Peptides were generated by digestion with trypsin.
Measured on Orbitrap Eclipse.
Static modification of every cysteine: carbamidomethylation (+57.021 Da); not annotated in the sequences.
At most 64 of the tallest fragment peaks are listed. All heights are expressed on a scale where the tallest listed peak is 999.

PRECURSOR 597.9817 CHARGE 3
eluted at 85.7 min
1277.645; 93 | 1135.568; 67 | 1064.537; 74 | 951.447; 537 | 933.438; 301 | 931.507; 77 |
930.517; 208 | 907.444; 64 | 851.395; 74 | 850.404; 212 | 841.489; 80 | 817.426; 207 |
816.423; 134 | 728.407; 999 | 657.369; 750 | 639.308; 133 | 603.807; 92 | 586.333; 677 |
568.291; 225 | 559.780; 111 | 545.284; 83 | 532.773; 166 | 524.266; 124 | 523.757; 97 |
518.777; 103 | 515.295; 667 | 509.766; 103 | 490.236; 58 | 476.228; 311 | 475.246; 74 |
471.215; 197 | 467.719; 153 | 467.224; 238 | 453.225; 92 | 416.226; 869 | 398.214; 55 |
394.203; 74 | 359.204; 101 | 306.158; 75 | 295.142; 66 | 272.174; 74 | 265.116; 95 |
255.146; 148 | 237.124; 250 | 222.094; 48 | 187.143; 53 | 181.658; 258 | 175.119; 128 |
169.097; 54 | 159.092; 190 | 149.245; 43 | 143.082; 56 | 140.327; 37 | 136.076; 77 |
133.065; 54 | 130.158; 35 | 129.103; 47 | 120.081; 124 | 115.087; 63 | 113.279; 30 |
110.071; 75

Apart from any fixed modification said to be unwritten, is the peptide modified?
None.

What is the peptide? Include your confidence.
* WFHPAPNTLAAAVGSPR | firm

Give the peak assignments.
110.071: immonium H; 115.087: int(AA-CO); 120.081: immonium F; 143.082: int(AA); 159.092: immonium W; 169.097: int(PA); 175.119: y1; 255.146: y2-NH3; 272.174: y2; 306.158: a2; 359.204: y3; 398.214: y4-H2O; 416.226: y4; 453.225: int(FHPA); 467.224: b8-H2O²⁺; 467.719: b8-NH3²⁺; 471.215: b3; 476.228: b8²⁺; 515.295: y5; 523.757: b9-H2O²⁺; 532.773: b9²⁺; 559.780: b10-NH3²⁺; 568.291: b10²⁺; 586.333: y6; 603.807: b11²⁺; 639.308: b5; 657.369: y7; 728.407: y8; 841.489: y9; 850.404: b7; 933.438: b8-H2O; 951.447: b8; 1064.537: b9; 1135.568: b10; 1277.645: b12

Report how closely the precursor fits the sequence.
We calculate m/z 597.9812, so the error is +0.9 ppm.

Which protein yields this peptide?
ESX-5 secretion system protein EccC5 (eccC5, P9WNA5), residues 131 to 147.

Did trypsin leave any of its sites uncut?
There are none.

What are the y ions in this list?
y1, y2, y3, y4, y5, y6, y7, y8 and y9.